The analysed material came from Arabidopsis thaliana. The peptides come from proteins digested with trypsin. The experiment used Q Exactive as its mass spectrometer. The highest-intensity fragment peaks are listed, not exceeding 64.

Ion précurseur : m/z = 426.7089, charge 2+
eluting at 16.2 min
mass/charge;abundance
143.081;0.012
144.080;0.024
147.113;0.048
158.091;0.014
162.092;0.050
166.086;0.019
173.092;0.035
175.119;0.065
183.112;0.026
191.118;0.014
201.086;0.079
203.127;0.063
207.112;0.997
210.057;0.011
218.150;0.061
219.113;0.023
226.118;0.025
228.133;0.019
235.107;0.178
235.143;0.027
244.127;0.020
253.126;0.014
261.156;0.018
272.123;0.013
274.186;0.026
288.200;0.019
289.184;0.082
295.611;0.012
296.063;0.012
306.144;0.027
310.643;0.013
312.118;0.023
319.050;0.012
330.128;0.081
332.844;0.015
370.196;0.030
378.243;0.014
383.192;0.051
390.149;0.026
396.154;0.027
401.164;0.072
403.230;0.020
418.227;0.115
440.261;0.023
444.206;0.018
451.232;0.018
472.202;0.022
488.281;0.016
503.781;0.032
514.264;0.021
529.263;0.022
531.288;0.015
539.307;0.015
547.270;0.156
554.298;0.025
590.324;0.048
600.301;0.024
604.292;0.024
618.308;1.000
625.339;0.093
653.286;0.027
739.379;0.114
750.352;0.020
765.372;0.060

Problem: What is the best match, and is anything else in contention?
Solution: SFAEEAAK (confidence 99%)

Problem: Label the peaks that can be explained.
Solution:
147.113  y1
218.150  y2
289.184  y3
418.227  y4
547.270  y5
618.308  y6
765.372  y7
383.192  y7^2+
235.107  b2
306.144  b3
529.263  y5-H2O
600.301  y6-H2O
207.112  a2
143.081  internal-AA
173.092  internal-AE-CO
191.118  internal-FA-CO
201.086  internal-AE
219.113  internal-FA
272.123  internal-EAA
312.118  internal-AEE-H2O
330.128  internal-AEE
401.164  internal-AEEA